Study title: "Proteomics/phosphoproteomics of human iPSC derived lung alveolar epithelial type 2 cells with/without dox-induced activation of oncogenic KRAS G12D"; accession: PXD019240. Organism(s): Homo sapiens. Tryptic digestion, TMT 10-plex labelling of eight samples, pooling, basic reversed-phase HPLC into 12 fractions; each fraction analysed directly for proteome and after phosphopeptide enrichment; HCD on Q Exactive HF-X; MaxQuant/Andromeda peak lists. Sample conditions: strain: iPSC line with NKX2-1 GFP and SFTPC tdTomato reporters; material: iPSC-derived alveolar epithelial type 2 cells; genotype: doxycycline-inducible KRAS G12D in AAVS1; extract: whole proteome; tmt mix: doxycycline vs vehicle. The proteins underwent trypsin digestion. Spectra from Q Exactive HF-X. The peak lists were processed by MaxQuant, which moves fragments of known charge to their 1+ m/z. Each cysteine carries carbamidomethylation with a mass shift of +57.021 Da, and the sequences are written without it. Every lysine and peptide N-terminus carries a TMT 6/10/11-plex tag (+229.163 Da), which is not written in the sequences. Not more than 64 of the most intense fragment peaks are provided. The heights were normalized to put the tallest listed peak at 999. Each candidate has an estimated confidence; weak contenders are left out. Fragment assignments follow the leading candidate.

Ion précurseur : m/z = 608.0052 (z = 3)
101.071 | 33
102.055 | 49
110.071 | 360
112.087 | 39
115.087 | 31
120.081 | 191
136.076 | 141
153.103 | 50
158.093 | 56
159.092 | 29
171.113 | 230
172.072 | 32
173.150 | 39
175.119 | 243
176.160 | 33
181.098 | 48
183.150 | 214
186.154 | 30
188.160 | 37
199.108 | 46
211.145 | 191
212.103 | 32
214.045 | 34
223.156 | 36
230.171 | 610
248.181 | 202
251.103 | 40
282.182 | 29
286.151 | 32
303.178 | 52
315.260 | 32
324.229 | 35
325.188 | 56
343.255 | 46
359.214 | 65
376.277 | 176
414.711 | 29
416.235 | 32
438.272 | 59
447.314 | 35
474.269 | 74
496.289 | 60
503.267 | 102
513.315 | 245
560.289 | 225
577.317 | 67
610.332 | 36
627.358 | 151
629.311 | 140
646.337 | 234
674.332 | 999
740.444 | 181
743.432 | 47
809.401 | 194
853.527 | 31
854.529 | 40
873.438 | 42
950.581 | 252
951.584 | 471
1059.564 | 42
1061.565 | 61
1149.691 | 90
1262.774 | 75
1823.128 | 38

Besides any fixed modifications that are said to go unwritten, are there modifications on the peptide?
No modifications to list.

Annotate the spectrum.
mz,ion
102.055,imm. E
112.087,imm. R-NH3
158.093,y1-NH3
175.119,y1
230.171,whole tag
282.182,int PLA
286.151,y3-NH3
303.178,y3
324.229,int PLI
325.188,int INP
359.214,b1
416.235,b2
438.272,int PLIN
496.289,y5-NH3
503.267,b3
513.315,y5
560.289,b4
610.332,y6-NH3
627.358,y6
646.337,a5
674.332,b5
740.444,y7
853.527,y8
950.581,y9

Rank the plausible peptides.
EGSGNPTPLINPLAGR
Conf.: high, 99%

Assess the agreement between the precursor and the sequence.
Taking 608.0055 as the calculated m/z, the error equals -0.5 ppm.